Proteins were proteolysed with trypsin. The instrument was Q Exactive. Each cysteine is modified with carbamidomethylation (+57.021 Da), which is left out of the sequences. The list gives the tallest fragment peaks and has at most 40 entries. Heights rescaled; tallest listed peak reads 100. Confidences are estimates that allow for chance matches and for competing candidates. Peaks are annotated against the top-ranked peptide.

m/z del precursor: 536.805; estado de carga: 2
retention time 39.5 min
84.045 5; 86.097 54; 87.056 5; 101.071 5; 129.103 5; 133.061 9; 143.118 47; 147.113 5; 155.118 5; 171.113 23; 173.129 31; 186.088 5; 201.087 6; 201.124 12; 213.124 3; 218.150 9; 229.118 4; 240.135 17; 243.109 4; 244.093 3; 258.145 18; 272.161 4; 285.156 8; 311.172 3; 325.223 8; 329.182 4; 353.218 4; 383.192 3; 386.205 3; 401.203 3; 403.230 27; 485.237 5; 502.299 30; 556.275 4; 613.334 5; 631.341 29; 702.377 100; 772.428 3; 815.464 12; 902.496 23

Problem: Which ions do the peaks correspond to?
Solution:
Imm-E-H2O 84.045
Imm-L/I 86.097
Imm-Q 101.071
y1-H2O 129.103
a2 143.118
y1 147.113
b2 171.113
internal GQ 186.088
internal AE 201.087
y2-NH3 201.124
y2 218.150
internal EV 229.118
b3-H2O 240.135
b3 258.145
internal SIA 272.161
internal VGQ 285.156
y3-NH3 329.182
b4-H2O 353.218
y4-NH3 386.205
internal SIAE 401.203
y4 403.230
y5 502.299
y6-H2O 613.334
y6 631.341
y7 702.377
y8 815.464
y9 902.496

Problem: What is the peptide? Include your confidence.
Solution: GLSIAEVGQAK - very high

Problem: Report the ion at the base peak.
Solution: m/z 702.377 is y7: the last 7 residues (AEVGQAK), charge 1+.

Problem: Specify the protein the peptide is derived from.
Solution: Protein translocase subunit SecD (secD, A0A0B7H0V4, Treponema phagedenis), residues 167 to 177.

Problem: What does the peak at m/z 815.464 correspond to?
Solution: The identity of the m/z 815.464 peak is y8: the last 8 residues (IAEVGQAK), charge 1+.

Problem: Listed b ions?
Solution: b2 and b3.